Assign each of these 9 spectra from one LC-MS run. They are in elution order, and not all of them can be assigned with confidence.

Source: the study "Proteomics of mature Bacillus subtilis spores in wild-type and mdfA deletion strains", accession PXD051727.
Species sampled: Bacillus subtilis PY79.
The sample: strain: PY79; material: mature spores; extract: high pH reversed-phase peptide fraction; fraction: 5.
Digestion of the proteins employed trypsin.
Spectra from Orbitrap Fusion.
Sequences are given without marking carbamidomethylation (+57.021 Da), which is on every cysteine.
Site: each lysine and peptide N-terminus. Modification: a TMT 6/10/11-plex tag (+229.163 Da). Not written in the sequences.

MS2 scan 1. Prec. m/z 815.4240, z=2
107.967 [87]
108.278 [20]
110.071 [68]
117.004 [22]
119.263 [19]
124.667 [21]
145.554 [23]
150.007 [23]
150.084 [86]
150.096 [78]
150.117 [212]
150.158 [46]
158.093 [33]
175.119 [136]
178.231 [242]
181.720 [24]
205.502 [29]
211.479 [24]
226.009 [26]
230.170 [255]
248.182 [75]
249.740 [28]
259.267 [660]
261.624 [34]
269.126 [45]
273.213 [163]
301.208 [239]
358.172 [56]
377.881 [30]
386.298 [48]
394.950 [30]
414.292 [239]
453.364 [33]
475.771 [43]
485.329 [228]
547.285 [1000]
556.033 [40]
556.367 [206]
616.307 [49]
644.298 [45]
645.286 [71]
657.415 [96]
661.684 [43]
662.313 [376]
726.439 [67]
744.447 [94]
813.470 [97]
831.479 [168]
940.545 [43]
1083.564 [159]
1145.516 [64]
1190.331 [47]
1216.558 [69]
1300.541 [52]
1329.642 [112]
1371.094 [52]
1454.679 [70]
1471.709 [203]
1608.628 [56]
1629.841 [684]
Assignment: not identified

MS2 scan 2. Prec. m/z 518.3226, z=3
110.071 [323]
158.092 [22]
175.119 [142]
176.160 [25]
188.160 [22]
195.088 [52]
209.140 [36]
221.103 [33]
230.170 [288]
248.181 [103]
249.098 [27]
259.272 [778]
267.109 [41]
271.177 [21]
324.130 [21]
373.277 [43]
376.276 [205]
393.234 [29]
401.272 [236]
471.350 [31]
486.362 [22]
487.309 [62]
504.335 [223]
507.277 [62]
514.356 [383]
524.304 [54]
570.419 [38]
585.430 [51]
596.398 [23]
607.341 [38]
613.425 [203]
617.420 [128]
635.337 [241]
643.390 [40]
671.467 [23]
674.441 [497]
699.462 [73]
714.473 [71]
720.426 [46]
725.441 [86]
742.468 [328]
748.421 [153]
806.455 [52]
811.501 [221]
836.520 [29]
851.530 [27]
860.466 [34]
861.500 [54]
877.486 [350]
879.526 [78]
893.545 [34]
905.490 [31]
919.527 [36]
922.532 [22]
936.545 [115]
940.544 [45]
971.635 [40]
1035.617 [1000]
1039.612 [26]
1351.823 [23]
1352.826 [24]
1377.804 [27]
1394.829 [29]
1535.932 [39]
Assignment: not identified

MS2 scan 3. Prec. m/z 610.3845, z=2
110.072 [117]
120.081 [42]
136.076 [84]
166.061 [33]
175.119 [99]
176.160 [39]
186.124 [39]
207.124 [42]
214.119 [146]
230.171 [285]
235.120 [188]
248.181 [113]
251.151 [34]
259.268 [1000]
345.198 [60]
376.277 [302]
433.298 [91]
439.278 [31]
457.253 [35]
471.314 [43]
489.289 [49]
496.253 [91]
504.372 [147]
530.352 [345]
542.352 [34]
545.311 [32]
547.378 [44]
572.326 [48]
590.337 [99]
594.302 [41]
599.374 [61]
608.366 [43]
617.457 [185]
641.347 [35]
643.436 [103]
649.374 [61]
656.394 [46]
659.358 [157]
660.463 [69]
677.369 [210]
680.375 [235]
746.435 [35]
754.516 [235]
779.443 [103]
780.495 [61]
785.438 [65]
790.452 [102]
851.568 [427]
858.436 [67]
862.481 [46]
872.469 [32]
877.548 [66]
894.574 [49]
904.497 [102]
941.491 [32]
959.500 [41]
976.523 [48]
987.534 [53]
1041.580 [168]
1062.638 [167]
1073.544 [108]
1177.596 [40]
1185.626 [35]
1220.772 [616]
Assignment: not identified
A peptide near this m/z would explain some peaks: LQAGGESSNIIPGK/3 at m/z 610.36, with 376.28 y(1), 433.30 y(2), 471.31 b(2), 530.35 y(3), 542.35 b(3), 599.37 b(4), 643.44 y(4), 656.39 b(5), 785.44 b(6), 872.47 b(7), 959.50 b(8), 1073.54 b(9)

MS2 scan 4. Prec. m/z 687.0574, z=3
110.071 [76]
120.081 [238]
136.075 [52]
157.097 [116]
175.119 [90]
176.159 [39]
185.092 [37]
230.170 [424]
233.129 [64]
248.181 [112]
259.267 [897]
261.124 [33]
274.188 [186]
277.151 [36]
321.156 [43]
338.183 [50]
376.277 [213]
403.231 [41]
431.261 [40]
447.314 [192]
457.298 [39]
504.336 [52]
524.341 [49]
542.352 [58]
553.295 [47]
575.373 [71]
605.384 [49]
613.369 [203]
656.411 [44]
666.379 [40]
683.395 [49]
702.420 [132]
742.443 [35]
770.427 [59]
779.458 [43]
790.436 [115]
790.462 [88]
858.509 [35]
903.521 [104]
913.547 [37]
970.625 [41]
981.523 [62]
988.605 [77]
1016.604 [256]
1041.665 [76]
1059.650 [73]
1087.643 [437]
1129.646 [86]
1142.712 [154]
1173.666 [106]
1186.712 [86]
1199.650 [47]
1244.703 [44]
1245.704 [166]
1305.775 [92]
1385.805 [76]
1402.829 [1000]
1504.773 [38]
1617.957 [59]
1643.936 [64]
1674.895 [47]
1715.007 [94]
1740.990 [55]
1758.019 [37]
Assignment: no reliable match

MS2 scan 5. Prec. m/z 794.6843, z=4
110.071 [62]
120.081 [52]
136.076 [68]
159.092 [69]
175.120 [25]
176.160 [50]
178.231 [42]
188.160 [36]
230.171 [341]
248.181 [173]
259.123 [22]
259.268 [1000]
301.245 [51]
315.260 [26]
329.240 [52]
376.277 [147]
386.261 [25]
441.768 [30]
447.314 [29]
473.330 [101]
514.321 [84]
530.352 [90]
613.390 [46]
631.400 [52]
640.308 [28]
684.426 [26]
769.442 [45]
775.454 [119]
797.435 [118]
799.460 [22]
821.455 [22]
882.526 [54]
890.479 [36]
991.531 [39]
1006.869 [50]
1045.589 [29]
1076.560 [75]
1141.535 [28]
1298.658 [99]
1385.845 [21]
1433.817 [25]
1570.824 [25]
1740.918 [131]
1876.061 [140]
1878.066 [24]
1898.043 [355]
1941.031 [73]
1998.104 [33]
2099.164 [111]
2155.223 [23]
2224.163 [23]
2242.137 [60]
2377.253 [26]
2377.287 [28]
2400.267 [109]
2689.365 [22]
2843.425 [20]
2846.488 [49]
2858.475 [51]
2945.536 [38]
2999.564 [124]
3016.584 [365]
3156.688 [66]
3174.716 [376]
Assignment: none found

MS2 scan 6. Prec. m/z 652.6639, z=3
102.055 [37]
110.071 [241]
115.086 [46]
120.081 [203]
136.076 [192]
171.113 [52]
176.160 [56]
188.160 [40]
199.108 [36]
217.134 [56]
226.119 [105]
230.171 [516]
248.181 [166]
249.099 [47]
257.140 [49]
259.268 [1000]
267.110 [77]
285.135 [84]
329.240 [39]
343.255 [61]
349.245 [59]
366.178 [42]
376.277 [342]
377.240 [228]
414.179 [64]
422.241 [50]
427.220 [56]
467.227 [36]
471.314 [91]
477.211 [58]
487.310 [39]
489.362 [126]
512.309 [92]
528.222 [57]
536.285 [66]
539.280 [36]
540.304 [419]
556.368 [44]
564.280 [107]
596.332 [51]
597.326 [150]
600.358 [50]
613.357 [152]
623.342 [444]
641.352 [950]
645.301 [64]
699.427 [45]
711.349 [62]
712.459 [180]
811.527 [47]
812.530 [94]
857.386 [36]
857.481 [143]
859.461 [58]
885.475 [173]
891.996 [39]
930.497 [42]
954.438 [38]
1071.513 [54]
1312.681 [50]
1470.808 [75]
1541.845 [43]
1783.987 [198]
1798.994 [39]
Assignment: FYTPFPTVEHFQDV
Certainty: 0.70
Interpreted peaks: 645.30 y(5), 1071.51 y(9), 377.24 b(1), 540.30 b(2), 641.35 b(3), 885.48 b(5), 623.34 b(3)-H2O, 349.25 a(1), 512.31 a(2), 613.36 a(3), 857.48 a(5), 366.18 int. VEH, 414.18 int. EHF, 427.22 int. PTVE, 467.23 int. TVEH, 528.22 int. HFQD, 564.28 int. PTVEH, 711.35 int. PTVEHF, 102.06 immonium E, 110.07 immonium H, 120.08 immonium F, 136.08 immonium Y, 230.17 intact tag

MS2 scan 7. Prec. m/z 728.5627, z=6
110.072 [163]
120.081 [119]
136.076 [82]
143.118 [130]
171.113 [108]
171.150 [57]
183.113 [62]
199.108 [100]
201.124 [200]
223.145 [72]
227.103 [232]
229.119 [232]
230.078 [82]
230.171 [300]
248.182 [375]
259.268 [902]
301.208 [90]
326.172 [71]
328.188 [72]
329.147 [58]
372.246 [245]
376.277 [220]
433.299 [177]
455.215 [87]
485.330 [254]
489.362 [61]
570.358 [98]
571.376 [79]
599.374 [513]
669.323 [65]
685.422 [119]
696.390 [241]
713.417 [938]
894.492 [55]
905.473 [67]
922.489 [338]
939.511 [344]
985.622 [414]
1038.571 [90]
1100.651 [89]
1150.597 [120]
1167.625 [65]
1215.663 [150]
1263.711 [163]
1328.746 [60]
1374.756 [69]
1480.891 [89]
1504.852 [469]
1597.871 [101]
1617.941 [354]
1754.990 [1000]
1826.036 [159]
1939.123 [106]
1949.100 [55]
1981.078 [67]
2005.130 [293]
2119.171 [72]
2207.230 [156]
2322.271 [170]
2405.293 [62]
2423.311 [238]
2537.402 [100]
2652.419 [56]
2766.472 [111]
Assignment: no reliable match

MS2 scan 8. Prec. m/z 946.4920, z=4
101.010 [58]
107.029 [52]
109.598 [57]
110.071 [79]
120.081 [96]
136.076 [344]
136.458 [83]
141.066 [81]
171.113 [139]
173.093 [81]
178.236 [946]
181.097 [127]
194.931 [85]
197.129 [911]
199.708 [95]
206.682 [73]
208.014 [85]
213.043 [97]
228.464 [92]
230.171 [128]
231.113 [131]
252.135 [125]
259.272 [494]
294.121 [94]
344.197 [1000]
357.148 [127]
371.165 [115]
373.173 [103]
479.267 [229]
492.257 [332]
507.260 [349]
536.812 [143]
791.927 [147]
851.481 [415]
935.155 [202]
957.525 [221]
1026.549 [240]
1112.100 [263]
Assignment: no confident match

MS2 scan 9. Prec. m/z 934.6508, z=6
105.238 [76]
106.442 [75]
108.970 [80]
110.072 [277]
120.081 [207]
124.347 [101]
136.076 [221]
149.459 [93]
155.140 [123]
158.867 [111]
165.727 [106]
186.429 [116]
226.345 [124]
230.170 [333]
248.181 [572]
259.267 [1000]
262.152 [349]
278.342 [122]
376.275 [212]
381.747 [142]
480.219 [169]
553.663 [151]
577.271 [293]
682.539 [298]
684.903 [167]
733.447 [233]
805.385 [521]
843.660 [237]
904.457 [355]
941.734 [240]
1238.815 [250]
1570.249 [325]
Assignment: no reliable match